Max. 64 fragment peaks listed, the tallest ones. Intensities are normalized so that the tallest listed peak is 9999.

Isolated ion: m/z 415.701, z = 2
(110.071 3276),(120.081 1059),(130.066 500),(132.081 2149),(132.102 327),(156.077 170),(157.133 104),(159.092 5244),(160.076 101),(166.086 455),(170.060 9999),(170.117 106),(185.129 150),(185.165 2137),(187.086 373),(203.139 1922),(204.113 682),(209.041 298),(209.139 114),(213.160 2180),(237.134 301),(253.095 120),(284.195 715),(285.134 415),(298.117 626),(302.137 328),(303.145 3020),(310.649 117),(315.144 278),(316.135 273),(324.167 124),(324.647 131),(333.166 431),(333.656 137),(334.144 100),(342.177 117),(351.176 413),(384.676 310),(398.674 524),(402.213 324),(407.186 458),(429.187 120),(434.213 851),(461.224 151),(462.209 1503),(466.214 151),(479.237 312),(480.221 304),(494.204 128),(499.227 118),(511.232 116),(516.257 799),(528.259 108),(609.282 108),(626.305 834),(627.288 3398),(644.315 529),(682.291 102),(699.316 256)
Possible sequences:
1) WQNVHF, probability 99%
Modified residues: none
Elemental formula: C40H51N11O9
Peak annotations:
- 110.071: immonium H
- 120.081: immonium F
- 159.092: immonium W
- 166.086: y1
- 209.139: VH-CO internal
- 237.134: VH internal
- 285.134: y2-H2O
- 298.117: b2-NH3
- 303.145: y2
- 315.144: b2
- 324.647: b5-NH3++
- 333.166: b5++
- 342.177: QNV internal
- 351.176: NVH internal
- 402.213: y3
- 407.186: precursor-NH3++
- 429.187: b3
- 479.237: QNVH internal
- 499.227: y4-NH3
- 511.232: b4-NH3
- 516.257: y4
- 528.259: b4
- 627.288: y5-NH3
- 644.315: y5

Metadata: This one is from Homo sapiens. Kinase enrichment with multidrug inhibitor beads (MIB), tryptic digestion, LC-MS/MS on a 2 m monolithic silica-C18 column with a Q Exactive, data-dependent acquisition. Conditions of this sample: extract: multidrug inhibitor bead kinase enrichment; method: 2 m monolithic silica-C18 column, Q Exactive. Fragmentation mode: HCD.